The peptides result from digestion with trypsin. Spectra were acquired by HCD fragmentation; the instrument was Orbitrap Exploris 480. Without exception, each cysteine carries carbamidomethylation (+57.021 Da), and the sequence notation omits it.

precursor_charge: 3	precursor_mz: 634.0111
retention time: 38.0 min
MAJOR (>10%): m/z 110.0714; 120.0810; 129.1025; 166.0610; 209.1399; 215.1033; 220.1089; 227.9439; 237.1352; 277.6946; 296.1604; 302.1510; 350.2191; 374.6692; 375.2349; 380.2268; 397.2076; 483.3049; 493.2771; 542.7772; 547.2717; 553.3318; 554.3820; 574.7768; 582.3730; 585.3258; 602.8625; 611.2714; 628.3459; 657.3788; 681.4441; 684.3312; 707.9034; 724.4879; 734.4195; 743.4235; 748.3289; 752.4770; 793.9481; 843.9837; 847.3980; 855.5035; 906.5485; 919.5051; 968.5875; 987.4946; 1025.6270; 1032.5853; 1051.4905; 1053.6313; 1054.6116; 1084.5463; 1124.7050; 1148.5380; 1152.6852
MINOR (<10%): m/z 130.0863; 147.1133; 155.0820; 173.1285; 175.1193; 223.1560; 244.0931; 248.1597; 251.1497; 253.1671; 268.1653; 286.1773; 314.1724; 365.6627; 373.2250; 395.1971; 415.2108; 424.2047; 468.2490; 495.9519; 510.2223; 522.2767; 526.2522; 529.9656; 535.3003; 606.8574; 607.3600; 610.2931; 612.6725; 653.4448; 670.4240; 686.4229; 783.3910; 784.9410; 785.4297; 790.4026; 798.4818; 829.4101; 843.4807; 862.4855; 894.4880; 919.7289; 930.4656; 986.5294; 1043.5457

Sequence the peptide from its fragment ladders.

The 3+ precursor ion, m/z 634.0111, has neutral mass 1899.011 Da.

The y series goes from the C-terminus, and its starting value is water plus a proton (19.018):
y1 147.1133: +128.0955 = K
y2 248.1597: +101.0464 = T
y3 395.1971: +147.0374 = M(+15.99)
y4 510.2223: +115.0252 = D
y5 611.2714: +101.0491 = T
y6 748.3289: +137.0575 = H
y7 847.3980: +99.0691 = V
y9 1051.4905: +204.0925 = a gap that may be F + G (this step gives no order)
y10 1148.5380: +97.0475 = P
Step from the last y ion to MH+: 751.48 = residues not identified by this step

b series from the N-terminal end, starting value H+ (1.007):
b(n) 483.3049: +482.2976 = residues not identified by this step
b(n) 582.3730: +99.0681 = V
b(n) 681.4441: +99.0711 = V
b(n) 752.4770: +71.0329 = A
b(n) 906.5485: +154.0715 = a gap that may be G + P (this step gives no order)
b(n) 1053.6313: +147.0828 = F
b(n) 1152.6852: +99.0539 = V

Across the two ladders, b 906.5485 to the complement of y 1051.4905: 57.01 = G

From these steps alone: <482.2976>VVAPGFVHTDM(ox)TK.

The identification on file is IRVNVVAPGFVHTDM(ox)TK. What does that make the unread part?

482.2976: IRVN, 482.297 by calculation
Whole peptide: calculated 1899.004 Da, measured 1899.011.

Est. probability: 0.99
Peak labels: {"imm. H": 110.07, "imm. F": 120.08, "y1-H2O": 129.10, "y1-NH3": 130.09, "y1": 147.11, "y2": 248.16, "b2-NH3": 253.17, "int VAP": 268.17, "int PGF": 302.15, "y6-H2O^2": 365.66, "y6^2": 374.67, "y3": 395.20, "y7^2": 424.20, "b4": 483.30, "y4": 510.22, "y9^2": 526.25, "y10-CH4SO^2": 542.78, "y5-CH4SO": 547.27, "a5": 554.38, "y10^2": 574.78, "b5": 582.37, "y11^2": 610.29, "y5": 611.27, "parent-CH4SO^3": 612.67, "a6": 653.44, "b6": 681.44, "y6-CH4SO": 684.33, "a7": 724.49, "y6": 748.33, "b7": 752.48, "y7": 847.40, "b9": 906.55, "y8-CH4SO": 930.47, "y9-CH4SO": 987.49, "a10": 1025.63, "y9": 1051.49, "b10": 1053.63, "y10-CH4SO": 1084.55, "y10": 1148.54, "b11": 1152.69}
Probable co-eluting peptide: VHIGQVIM(ox)SIR (2+, m/z 634.86): y1 175.12, b2 237.14, b3 350.22, y3 375.23, b5 535.30, y6 734.42, y7 862.49, b8 894.49, y8 919.51, y9 1032.59